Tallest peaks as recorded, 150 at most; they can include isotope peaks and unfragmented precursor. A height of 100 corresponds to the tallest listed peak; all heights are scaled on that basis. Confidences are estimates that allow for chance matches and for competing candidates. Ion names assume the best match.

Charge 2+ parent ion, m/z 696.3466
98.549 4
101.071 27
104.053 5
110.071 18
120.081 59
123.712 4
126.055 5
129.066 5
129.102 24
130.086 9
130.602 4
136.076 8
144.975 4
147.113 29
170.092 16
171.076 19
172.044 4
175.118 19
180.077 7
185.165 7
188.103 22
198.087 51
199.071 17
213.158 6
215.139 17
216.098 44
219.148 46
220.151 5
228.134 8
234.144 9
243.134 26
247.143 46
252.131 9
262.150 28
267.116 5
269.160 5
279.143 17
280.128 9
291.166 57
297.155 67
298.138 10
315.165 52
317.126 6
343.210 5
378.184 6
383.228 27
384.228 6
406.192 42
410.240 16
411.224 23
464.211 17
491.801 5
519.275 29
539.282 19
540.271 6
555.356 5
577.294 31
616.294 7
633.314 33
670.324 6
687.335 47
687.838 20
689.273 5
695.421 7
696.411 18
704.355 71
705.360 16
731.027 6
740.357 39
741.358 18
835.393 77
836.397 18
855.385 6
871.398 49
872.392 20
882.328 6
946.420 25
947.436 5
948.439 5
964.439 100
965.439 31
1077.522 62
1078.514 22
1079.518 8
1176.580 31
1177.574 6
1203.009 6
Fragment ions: 101.071 a1 | 104.053 Imm-M | 129.102 y1-H2O | 130.086 y1-NH3 | 147.113 y1 | 185.165 int. VI-CO | 188.103 a2 | 198.087 b2-H2O | 199.071 b2-NH3 | 213.158 int. VI | 215.139 int. IE-CO | 216.098 b2 | 228.134 int. NL | 234.144 y2 | 243.134 int. IE | 291.166 y3 | 297.155 b3-H2O | 298.138 b3-NH3 | 315.165 b3 | 317.126 int. MAN | 406.192 y4 | 410.240 b4-H2O | 411.224 b4-NH3 | 519.275 y5 | 539.282 b5-H2O | 616.294 y6-NH3 | 633.314 y6 | 670.324 b6-H2O | 687.335 p-H2O²⁺ | 687.838 p-H2O²⁺ 13C | 704.355 y7 | 705.360 y7 13C | 835.393 y8 | 836.397 y8 13C | 946.420 y9-H2O | 964.439 y9 | 965.439 y9 13C | 1077.522 y10 | 1176.580 y11 | 1177.574 y11 13C
Proposed peptide: QSVIEMANLDGSK
Est. probability: 99%
Next best: none in contention
Chemical formula: C57H98N16O22S
Theoretical neutral mass: 1390.6762 Da
Precursor mass error: +1.7 ppm
Backbone bonds with an ion: 11 of 12
Source protein: Pro-epidermal growth factor (EGF, P01133)
Species: Homo sapiens
Observed mass: 1390.679 Da

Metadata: organism=Homo sapiens. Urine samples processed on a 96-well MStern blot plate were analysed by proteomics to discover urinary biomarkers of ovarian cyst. Recorded for this sample: material: urine; method: MStern blot, Q Exactive, 75 min gradient, DDA. The protein sample was treated with trypsin for digestion. The peptide ions were fragmented by HCD.